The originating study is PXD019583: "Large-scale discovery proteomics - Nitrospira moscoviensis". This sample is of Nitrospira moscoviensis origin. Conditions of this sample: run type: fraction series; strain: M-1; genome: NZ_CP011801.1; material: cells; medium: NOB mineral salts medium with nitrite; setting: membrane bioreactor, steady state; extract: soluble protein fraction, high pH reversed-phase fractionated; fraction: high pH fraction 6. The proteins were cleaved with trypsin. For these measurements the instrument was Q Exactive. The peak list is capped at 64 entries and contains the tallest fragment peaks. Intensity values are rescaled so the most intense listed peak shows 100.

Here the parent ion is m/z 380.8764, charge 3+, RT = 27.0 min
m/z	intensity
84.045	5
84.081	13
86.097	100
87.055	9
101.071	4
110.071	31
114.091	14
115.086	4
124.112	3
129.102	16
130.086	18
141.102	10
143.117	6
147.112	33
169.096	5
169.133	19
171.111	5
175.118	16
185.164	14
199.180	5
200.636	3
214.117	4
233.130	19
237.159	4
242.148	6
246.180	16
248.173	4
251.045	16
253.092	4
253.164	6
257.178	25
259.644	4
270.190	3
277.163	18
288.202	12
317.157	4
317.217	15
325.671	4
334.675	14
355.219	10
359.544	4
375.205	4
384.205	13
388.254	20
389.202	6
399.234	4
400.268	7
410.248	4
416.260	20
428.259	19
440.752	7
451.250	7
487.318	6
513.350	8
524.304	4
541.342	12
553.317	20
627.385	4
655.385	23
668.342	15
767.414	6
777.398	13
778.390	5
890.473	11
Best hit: M[Oxidation]ILVDHQIR (0.99)
Formula: C49H85N15O14S; Backbone bonds with an ion: 7 of 8; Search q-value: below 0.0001; Protein: Putative dCTP deaminase (NITMOv2_3786, A0A0K2GHR9); Protein positions: 1-9
Marked peaks: 86.10 (imm. L/I) | 110.07 (imm. H) | 416.26 (y3) | 553.32 (y4) | 233.13 (a2) | 277.16 (y4^2) | 175.12 (y1) | 668.34 (y5) | 334.68 (y5^2) | 384.21 (y6^2) | 288.20 (y2) | 440.75 (y7^2) | 767.41 (y6) | 84.05 (imm. Q-17) | 375.21 (parent-17^3) | 101.07 (imm. Q) | 359.54 (parent-64^3) | 325.67 (y5-18^2) | 399.23 (y3-17) | 524.30 (b5-64)
Further peaks fit a co-eluting peptide: LRGTLNVAAVK/3 at m/z 381.24, with 147.11 (y1) | 246.18 (y2) | 270.19 (b2) | 317.22 (y3) | 388.25 (y4) | 428.26 (b4) | 487.32 (y5) | 541.34 (b5) | 655.39 (b6)